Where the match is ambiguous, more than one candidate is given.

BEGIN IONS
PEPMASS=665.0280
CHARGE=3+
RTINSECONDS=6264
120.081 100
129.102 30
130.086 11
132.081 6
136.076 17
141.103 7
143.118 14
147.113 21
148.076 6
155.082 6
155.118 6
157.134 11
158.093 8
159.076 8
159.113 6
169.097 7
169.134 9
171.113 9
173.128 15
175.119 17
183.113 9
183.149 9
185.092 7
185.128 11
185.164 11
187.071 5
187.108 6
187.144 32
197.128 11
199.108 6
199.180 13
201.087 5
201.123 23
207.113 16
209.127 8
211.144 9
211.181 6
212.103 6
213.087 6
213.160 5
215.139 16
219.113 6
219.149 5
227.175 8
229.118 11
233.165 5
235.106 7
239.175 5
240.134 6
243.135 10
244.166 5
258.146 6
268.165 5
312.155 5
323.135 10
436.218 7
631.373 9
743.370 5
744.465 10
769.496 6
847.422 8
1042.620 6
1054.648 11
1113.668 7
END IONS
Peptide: LDGTLFQKSGVISGGASDLK [possible, 60%]
Peak identities: 120.08 is Imm-F, 129.10 is y1-H2O, 201.12 is a2, 147.11 is y1, 130.09 is y1-NH3, 229.12 is b2, 847.42 is y9, 258.15 is a3

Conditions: Organism: Homo sapiens. Sample details: strain: HEK293T; material: cells; genotype: empty vector; medium: DMEM with 10% fetal bovine serum; time: 48 h after transfection. Digestion: trypsin. MS2 spectra: HCD, acquired on Q Exactive.